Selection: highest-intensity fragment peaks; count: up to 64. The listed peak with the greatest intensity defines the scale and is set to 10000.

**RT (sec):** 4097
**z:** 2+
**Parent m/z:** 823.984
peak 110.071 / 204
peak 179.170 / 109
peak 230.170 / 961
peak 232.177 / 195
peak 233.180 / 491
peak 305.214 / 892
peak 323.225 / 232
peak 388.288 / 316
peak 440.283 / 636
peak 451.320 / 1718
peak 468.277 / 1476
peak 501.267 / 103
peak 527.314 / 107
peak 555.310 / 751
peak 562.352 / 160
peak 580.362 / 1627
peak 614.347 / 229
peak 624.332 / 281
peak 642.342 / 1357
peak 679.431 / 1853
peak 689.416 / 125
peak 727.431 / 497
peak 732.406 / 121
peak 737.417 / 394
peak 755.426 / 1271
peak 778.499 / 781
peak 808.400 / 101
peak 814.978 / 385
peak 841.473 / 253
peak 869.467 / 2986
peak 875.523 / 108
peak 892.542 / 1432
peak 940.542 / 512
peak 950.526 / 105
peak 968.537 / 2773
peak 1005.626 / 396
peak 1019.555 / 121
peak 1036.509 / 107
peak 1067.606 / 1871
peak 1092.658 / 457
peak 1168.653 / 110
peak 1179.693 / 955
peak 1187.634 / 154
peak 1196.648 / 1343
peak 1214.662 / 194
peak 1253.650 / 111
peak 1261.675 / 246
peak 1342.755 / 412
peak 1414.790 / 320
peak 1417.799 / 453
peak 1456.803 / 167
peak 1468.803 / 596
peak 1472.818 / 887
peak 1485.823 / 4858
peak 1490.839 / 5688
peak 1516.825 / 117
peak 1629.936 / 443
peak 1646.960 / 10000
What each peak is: 451.320 y1; 580.362 y2; 679.431 y3; 778.499 y4; 892.542 y5; 1005.626 y6; 1092.658 y7; 1179.693 y8; 468.277 b1; 555.310 b2; 642.342 b3; 755.426 b4; 869.467 b5; 968.537 b6; 1067.606 b7; 1196.648 b8; 562.352 y2-H2O; 875.523 y5-NH3; 624.332 b3-H2O; 737.417 b4-H2O; 950.526 b6-H2O; 440.283 a1; 527.314 a2; 614.347 a3; 727.431 a4; 841.473 a5; 940.542 a6; 1168.653 a8; 814.978 parent-H2O²⁺; 1646.960 parent; 305.214 cleaved tag
Peptide candidates:
1. [TMTpro]-YSSINVVEK[TMTpro], probability 99%
Mods: a TMTpro tag on the N-terminus and a TMTpro tag on K9; Share of listed intensity explained: 68%; Cleavages seen: 8 of 8; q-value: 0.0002; Protein's organism: Rattus norvegicus; Measured neutral mass: 1645.953 Da; Stretches of unproven order: none

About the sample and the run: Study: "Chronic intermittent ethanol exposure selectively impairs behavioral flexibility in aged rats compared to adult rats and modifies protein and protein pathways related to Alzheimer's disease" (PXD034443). The sample comes from Rattus norvegicus. Sample details: material: hippocampus; time: young adult (8 weeks old at start); tmt mix: ethanol gavage and water gavage rats; fraction: 6. enzyme=trypsin. The peptides were measured on Q Exactive HF.